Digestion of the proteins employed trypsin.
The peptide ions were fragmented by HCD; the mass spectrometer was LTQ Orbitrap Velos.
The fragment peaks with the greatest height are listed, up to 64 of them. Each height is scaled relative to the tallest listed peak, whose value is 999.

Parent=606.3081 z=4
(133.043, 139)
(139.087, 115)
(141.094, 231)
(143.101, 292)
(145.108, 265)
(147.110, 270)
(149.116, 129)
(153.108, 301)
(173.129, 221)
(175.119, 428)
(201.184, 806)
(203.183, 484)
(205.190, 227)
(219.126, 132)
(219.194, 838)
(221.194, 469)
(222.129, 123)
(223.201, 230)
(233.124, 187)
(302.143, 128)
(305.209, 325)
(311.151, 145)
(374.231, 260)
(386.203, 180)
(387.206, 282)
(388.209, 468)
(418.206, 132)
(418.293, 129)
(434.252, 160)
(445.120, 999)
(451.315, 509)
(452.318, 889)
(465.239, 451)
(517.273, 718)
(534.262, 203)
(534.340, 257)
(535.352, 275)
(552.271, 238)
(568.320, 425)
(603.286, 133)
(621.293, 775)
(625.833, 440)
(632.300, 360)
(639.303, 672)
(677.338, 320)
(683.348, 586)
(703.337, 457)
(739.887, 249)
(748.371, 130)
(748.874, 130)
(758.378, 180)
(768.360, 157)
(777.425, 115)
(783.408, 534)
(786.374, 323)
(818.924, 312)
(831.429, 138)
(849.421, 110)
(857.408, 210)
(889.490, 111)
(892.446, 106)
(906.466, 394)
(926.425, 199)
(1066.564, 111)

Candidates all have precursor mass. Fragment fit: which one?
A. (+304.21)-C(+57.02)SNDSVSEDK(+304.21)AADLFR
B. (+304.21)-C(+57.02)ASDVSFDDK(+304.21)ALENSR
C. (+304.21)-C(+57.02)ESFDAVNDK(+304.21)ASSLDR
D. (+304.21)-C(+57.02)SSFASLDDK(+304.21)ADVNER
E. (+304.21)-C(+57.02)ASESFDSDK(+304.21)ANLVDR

(+304.21)-C(+57.02)SSFASLDDK(+304.21)ADVNER, option D. Number of matched b and y ions: 3 for A, 2 for B, 2 for C, 17 for D and 2 for E.

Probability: 99%
Peak assignments:
133.043  imm. C(cam)
175.119  y1
305.209  whole tag
418.206  y3
465.239  b1
517.273  y4
534.262  b2-H2O
552.271  b2
568.320  y7++
621.293  b3-H2O
625.833  y8++
632.300  y5
639.303  b3
683.348  y9++
703.337  y6
739.887  y10++
758.378  a4
768.360  b4-H2O
783.408  y11++
786.374  b4
818.924  y12++
857.408  b5
892.446  y13++
926.425  b6-H2O